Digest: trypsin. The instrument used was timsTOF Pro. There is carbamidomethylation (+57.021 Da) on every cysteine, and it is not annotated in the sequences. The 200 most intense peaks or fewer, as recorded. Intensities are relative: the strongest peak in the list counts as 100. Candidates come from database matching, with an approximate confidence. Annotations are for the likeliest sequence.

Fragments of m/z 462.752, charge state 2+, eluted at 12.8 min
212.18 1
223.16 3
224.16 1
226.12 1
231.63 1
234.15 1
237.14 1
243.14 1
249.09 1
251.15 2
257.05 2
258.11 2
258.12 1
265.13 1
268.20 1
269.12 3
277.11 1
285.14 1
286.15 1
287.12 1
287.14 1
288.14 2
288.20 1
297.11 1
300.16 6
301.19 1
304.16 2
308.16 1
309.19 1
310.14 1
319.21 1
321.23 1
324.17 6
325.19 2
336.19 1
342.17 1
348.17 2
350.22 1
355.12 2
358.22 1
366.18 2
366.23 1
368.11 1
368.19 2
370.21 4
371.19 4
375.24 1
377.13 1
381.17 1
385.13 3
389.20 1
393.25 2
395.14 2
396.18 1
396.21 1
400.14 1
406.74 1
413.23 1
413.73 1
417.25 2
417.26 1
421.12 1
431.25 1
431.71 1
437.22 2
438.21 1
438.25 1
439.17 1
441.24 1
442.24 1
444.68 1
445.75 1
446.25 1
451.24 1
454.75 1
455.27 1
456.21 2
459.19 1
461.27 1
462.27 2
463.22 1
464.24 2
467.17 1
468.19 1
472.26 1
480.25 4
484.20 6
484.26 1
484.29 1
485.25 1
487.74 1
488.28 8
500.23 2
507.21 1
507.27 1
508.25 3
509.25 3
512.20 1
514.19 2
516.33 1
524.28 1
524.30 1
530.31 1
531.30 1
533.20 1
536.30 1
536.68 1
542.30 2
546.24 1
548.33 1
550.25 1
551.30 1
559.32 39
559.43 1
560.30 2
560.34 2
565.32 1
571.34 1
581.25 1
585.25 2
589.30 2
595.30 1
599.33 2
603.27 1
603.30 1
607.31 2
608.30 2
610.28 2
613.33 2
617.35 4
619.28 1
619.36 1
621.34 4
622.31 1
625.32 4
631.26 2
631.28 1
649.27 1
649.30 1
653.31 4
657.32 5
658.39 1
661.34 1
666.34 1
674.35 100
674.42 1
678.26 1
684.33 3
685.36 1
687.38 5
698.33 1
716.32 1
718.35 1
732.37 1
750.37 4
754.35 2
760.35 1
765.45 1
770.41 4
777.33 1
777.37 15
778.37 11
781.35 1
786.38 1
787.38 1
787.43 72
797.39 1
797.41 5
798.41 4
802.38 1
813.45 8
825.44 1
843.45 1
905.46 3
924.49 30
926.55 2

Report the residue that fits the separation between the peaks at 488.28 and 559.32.
That is a gap of 71.04, so it matches alanine (A) (residue mass 71.04).

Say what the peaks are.
a_2 (223.16); b_2 (251.15); DAA internal (258.11); y_2-H2O (286.15); y_2-NH3 (287.14); LDA internal (300.16); y_2 (304.16); b_3 (366.18); LDAA internal (371.19); y_3 (417.25); b_4 (437.22); a_5 (480.25); y_4 (488.28); b_5 (508.25); y_5-NH3 (542.30); y_5 (559.32); b_6 (621.34); y_6-NH3 (657.32); y_6 (674.35); b_7-H2O (732.37); b_7 (750.37); y_7-NH3 (770.41); y_7 (787.43); precursor (924.49)

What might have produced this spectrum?
HLDAALER
Probability correct: 99%
Other candidates: none close

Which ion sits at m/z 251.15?
Peak at m/z 251.15, assigned b_2: the first 2 residues (HL), charge 1+.